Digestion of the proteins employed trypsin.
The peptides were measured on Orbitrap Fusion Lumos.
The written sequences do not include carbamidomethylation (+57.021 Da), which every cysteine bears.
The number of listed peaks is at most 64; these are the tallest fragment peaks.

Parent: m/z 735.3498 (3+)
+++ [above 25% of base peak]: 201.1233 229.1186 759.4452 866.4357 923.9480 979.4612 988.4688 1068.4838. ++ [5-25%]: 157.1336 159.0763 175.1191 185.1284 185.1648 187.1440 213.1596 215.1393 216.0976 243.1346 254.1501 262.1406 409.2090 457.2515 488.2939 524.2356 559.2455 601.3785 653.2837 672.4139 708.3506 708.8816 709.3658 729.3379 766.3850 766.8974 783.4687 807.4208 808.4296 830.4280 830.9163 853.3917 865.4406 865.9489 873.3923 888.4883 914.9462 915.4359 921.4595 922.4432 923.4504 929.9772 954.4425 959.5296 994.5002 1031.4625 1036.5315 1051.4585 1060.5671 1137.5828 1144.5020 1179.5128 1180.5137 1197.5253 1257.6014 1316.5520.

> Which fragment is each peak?
201.1233 -> a2; 988.4688 -> y18 2+; 923.9480 -> y17 2+; 866.4357 -> y16 2+; 979.4612 -> y18-H2O 2+; 759.4452 -> y7; 229.1186 -> b2; 830.9163 -> y15 2+; 175.1191 -> y1; 708.8816 -> y13 2+; 215.1393 -> internal LE-CO; 888.4883 -> y8; 488.2939 -> y4; 601.3785 -> y5; 672.4139 -> y6; 243.1346 -> internal LE; 915.4359 -> y17-NH3 2+; 914.9462 -> y17-H2O 2+; 1060.5671 -> y10; 157.1336 -> internal AL-CO; 959.5296 -> y9; 185.1284 -> internal AL; 1316.5520 -> b12

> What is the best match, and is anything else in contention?
1. DLEDAEDRAETAESALNKAR | 99%
Apparently also in the isolation window: GTIENTSLEDFDK (2+, m/z 734.84): 159.0763 -> b2; 262.1406 -> y2; 409.2090 -> y3; 524.2356 -> y4; 853.3917 -> y7; 954.4425 -> y8; 1068.4838 -> y9; 1197.5253 -> y10